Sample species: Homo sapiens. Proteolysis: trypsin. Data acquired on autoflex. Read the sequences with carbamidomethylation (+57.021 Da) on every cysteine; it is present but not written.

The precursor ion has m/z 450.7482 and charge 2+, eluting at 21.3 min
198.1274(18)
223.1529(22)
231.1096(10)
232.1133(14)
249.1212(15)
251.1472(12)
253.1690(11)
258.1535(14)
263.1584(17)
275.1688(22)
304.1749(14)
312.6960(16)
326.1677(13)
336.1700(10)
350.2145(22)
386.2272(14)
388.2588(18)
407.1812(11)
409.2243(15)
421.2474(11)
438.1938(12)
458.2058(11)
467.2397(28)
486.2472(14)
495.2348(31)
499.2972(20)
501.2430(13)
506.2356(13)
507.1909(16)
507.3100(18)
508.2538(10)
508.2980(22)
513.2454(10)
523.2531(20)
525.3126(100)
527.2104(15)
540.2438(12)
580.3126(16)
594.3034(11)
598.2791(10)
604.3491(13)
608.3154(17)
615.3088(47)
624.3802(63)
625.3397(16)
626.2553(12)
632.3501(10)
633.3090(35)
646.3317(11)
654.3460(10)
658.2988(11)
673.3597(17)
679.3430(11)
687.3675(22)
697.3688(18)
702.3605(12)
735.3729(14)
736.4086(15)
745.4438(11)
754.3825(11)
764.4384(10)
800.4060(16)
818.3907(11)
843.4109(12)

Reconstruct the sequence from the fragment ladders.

Given a precursor m/z of 450.7482 and a charge of 2+, the neutral mass equals 899.482 Da.

The y ladder begins at 19.018 (water plus a proton) and is read from the C-terminus:
y(n) 275.1688: +256.1510 = possibly K + Q
y(n) 388.2588: +113.0900 = L/I
y(n) 525.3126: +137.0538 = H
y(n) 624.3802: +99.0676 = V
What is left from the last y ion to MH+: 276.11 = possibly E + F

b ladder (N-terminus first), start = proton (1.007):
b(n) 513.2454: +512.2381 = a gap, left open
b(n) 697.3688: +184.1234 = possibly A + L/I
b(n) 754.3825: +57.0137 = G
Last b -> MH+ - H2O (whole peptide): 128.10 = K

Given the precursor mass, the b ion at 697.3688 and the y ion at 275.1688 break bonds that are 71.04 apart: A

Putting the steps together: {276.11}VHLAGK. This is not a full sequence. L = Leu or Ile.

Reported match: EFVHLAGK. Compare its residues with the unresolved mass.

276.11 = EF (calculated 276.111)
Total: 899.487 Da calculated, 899.482 Da from the precursor.

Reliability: 0.99
Fragment assignments: 249.1212 [a2], 263.1584 [y5^2], 275.1688 [y3], 312.6960 [y6^2], 350.2145 [int. VHL], 386.2272 [y7^2], 388.2588 [y4], 495.2348 [b4-18], 508.2980 [y5-17], 513.2454 [b4], 525.3126 [y5], 608.3154 [b5-18], 624.3802 [y6], 679.3430 [b6-18], 697.3688 [b6], 754.3825 [b7]